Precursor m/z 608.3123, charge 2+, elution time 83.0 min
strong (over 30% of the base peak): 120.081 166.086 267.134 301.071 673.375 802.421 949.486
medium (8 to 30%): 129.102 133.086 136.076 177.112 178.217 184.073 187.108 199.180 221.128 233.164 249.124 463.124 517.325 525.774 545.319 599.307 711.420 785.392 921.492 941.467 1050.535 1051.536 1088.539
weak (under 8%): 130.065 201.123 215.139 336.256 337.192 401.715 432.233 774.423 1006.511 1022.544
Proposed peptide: RQFIQEFTF
Posterior probability: 99%
Calculated monoisotopic mass: 1214.6084 Da
Precursor mass error: +1.3 ppm
Intensity explained: 66%
Backbone bonds with an ion: 6 of 8
Neutral mass: 1214.610 Da
Ions assigned: F immonium = 120.08; y1 = 166.09; y2-H2O = 249.12; y2 = 267.13; b5++ = 337.19; b6++ = 401.72; b3 = 432.23; a4 = 517.33; b8++ = 525.77; b4 = 545.32; p-H2O++ = 599.31; b5 = 673.38; a6 = 774.42; b6-NH3 = 785.39; b6 = 802.42; a7 = 921.49; b7 = 949.49; a8 = 1022.54; b8 = 1050.54; b8 13C = 1051.54

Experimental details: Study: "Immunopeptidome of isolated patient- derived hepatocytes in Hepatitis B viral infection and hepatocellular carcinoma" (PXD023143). Origin (species): Homo sapiens. Recorded for this sample: extract: HLA-I bound peptides (immunoprecipitation). No protease was used to prepare these peptides. Precursors were fragmented using HCD; instrument: Orbitrap Fusion Lumos.